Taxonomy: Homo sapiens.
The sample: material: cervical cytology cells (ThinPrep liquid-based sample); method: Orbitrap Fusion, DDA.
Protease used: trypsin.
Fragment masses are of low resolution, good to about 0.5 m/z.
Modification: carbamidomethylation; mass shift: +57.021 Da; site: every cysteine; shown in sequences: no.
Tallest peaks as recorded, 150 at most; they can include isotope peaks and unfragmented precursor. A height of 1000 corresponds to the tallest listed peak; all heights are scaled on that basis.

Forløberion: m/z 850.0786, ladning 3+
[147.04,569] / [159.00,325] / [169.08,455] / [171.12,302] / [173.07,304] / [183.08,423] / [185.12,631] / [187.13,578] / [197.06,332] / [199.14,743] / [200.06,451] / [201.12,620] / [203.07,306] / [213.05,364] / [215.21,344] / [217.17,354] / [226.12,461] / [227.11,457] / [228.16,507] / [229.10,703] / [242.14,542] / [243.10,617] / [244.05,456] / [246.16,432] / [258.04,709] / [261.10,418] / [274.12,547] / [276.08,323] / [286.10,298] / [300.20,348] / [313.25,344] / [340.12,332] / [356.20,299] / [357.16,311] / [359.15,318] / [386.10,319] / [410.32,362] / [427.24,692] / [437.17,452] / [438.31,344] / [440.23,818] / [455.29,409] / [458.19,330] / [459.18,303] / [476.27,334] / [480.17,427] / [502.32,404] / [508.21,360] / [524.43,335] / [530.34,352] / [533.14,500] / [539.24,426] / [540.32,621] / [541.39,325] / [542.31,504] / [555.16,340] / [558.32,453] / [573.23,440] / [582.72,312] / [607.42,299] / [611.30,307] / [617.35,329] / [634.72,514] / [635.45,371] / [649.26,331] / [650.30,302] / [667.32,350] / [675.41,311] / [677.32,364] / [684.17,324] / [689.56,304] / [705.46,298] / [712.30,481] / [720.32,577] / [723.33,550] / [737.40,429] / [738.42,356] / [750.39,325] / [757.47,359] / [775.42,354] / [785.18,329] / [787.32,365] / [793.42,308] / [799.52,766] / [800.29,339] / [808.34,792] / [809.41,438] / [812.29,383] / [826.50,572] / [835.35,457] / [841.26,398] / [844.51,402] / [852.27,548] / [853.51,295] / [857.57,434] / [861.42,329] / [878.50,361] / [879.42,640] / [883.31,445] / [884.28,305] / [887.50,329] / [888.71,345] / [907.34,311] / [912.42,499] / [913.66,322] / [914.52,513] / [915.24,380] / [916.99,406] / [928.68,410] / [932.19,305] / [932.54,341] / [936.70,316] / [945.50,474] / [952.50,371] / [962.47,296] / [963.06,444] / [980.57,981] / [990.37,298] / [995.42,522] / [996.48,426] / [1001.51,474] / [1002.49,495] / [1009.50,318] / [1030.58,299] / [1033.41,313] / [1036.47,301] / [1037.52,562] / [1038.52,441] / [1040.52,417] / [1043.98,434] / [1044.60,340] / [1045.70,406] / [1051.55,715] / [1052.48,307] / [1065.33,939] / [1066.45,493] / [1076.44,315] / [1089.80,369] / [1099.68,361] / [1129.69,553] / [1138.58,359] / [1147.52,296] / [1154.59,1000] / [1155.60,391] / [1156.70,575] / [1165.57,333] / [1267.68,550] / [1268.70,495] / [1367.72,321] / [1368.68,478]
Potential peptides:
1. M(ox)PCAEDYLSVVLNQLCVLHE(me)K (0.80)
2. MP(ox)CAEDYLSVVLNQLCVLHE(me)K (0.05)
Protein match: Albumin (ALB, P02768)
Protein's organism: Homo sapiens
Matched peaks (top candidate):
ion	m/z
y1	147.04
y3	427.24
y4	540.32
y6	799.52
y7	912.42
y8	1040.52
y9	1154.59
y10	1267.68
y11 2+	684.17
y15 2+	915.24
b4	476.27
b6	720.32
b7	883.31
b7 isotope	884.28
y9 isotope	1155.60
y10 isotope	1268.70